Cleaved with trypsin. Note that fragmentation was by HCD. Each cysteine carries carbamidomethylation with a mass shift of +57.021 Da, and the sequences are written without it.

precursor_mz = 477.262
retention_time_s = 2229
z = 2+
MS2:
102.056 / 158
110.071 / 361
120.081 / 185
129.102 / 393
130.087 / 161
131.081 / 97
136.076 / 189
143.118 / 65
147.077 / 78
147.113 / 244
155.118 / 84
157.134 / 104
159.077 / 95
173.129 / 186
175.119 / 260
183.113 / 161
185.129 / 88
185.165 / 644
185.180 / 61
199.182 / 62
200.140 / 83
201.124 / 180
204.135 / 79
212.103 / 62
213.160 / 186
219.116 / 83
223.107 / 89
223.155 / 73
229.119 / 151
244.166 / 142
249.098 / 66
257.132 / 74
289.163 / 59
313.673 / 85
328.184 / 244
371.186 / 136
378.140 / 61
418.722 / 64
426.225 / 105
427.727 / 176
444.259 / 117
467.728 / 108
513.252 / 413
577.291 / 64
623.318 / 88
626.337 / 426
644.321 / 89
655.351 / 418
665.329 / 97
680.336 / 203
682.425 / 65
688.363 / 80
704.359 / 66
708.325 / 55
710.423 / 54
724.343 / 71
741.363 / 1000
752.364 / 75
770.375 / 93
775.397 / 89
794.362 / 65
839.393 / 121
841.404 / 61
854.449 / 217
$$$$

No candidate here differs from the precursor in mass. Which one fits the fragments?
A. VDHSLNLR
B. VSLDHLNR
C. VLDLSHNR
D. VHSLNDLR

Best fit: C

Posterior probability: 99%
Labelled peaks:
110.071 imm. H
173.129 internal LS-CO
175.119 y1
183.113 internal LS-H2O
185.165 a2
201.124 internal LS
213.160 b2
229.119 internal LD
257.132 y4^2
289.163 y2
313.673 y5^2
328.184 b3
371.186 y6^2
418.722 y7-H2O^2
426.225 y3
427.727 y7^2
513.252 y4
626.337 y5
724.343 y6-NH3
741.363 y6
854.449 y7